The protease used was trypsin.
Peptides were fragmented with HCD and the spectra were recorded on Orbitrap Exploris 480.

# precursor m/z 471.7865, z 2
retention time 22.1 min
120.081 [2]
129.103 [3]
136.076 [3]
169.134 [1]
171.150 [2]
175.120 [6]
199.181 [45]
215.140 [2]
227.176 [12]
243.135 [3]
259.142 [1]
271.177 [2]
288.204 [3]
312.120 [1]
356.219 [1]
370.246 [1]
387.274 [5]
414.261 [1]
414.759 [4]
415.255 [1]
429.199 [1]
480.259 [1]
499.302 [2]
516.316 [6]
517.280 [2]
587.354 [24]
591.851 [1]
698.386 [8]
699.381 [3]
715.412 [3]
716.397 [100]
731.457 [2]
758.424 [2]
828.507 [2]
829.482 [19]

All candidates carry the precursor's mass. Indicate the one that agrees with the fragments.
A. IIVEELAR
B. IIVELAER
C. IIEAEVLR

Best fit: C

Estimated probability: 0.99
Peak assignments:
y1 175.120
a2 199.181
internal-IE-28 215.140
b2 227.176
internal-IE 243.135
y2-17 271.177
y2 288.204
b3 356.219
y3-17 370.246
y3 387.274
internal-EAEV 429.199
y4 516.316
y5 587.354
y6-18 698.386
y6 716.397
y7 829.482